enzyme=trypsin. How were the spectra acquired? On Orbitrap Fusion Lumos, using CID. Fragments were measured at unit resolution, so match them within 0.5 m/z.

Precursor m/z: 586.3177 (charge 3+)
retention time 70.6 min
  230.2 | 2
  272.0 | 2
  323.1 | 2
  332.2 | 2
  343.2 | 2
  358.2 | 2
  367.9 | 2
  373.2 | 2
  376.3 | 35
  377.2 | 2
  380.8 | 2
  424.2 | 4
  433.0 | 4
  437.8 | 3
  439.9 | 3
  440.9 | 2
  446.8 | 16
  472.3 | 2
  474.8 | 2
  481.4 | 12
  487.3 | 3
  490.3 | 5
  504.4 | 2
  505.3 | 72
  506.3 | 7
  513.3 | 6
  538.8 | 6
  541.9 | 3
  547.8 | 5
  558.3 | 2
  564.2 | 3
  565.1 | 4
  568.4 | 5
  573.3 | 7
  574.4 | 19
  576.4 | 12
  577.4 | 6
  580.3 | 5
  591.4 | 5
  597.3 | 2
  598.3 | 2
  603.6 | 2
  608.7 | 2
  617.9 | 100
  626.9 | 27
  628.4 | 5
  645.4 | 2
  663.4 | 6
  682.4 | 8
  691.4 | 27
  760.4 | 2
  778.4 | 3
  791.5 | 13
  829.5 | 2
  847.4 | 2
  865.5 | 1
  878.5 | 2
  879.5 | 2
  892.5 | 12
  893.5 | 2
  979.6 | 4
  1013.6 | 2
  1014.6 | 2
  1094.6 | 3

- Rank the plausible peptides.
  (tmt)-ALVDYTSDSAEK(tmt)
Est. probability: 99%

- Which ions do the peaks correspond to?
  617.9 b10-H2O^2 | 505.3 y2 | 376.3 y1 | 626.9 b10^2 | 691.4 b11^2 | 446.8 b6^2 | 791.5 b5 | 892.5 b6 | 576.4 y3 | 481.4 b7-H2O^2 | 682.4 b11-H2O^2 | 506.3 y2 M+1 | 538.8 b8-H2O^2 | 513.3 b3 | 663.4 y4 | 577.4 y3 M+1 | 628.4 b4 | 547.8 b8^2 | 490.3 b7^2 | 591.4 b9^2 | 424.2 y6-H2O^2 | 979.6 b7 | 487.3 y2-H2O | 778.4 y5 | 1094.6 b8 | 437.8 b6-H2O^2 | 332.2 y4^2 | 377.2 y1 M+1 | 893.5 b6 M+1 | 865.5 y6